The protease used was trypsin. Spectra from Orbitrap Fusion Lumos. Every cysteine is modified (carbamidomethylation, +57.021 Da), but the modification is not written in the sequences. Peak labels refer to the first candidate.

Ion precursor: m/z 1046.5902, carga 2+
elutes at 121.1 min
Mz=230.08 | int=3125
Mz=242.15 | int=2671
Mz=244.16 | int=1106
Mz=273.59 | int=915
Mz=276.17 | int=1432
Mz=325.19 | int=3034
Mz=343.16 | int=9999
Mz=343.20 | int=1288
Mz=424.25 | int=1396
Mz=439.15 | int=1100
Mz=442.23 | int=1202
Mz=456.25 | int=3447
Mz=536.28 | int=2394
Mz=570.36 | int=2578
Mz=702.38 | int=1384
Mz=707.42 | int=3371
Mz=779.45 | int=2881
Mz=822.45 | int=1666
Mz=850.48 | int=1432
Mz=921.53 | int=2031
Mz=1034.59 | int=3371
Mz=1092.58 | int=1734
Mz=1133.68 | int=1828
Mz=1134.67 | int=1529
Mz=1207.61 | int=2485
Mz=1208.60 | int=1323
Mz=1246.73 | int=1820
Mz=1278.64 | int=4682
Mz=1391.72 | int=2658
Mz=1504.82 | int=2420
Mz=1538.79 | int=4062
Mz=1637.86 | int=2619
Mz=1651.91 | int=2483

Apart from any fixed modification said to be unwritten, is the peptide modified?
None to report.

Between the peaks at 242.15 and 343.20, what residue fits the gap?
A gap of 101.05 fits threonine (T), residue mass 101.05.

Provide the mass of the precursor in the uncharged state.
First m/z − 1.00728, then × 2: 2091.166 Da.

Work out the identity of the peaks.
570.36 y5; 707.42 y6; 822.45 y7; 921.53 y8; 1034.59 y9; 1133.68 y10; 1246.73 y11; 242.15 b2; 343.20 b3; 325.19 b3-H2O; 424.25 b4-H2O; 1504.82 b13-H2O

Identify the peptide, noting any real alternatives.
{"IQTVFEQLVLVDHPNIVK": "secure, 99%"}
Probably co-isolated: NDLIVFLADQNAPYFKPK [z=2] - 230.08 b2; 244.16 y2; 343.16 b3; 456.25 b4; 702.38 b6; 779.45 y6; 850.48 y7; 1092.58 y9; 1207.61 y10; 1278.64 y11; 1391.72 y12; 1538.79 y13; 1637.86 y14